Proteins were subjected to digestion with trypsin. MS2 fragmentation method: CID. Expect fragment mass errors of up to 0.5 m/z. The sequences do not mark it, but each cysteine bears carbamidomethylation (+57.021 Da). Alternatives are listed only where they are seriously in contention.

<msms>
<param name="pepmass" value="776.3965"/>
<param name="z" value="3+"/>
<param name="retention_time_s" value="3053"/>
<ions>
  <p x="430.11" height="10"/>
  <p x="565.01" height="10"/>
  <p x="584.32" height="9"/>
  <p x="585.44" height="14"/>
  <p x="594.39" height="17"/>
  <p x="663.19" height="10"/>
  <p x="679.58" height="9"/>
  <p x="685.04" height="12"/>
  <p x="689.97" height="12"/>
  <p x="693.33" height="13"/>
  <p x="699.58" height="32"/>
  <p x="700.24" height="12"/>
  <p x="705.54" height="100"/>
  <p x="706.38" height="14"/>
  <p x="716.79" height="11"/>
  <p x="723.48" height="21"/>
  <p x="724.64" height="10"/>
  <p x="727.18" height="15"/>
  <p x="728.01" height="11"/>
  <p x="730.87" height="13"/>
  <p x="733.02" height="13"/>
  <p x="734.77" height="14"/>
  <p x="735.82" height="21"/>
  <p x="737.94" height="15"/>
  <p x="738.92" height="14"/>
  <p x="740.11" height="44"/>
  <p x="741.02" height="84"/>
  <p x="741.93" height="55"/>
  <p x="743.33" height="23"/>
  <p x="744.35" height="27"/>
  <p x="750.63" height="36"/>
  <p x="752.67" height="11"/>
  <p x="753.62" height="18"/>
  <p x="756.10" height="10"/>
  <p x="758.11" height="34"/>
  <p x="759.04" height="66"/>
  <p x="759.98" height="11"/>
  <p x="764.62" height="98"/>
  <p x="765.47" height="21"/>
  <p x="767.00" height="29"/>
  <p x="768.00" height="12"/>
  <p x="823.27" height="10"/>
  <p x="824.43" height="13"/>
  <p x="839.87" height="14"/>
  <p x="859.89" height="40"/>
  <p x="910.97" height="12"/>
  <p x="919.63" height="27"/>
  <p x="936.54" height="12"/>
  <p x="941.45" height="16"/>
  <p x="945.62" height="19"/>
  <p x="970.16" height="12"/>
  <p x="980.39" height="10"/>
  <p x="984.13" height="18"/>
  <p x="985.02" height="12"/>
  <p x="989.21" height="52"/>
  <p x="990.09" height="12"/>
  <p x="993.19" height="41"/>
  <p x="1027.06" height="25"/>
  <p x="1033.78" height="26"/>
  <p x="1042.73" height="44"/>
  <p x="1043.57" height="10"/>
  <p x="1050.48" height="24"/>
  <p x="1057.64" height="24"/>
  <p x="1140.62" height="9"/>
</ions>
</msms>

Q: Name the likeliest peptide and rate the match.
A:
  NVHSNTGIFGIHTSTEAAFVPK, 99%

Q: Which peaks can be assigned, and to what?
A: 705.54 -> y20+++ | 989.21 -> y19++ | 1042.73 -> b20++ | 993.19 -> b19++ | 919.63 -> b18++ | 1057.64 -> y20++ | 1050.48 -> y10+ | 945.62 -> y18++ | 594.39 -> y11++ | 693.33 -> b7-NH3+ | 689.97 -> b13++ | 823.27 -> b8+ | 679.58 -> y13++ | 1140.62 -> b11+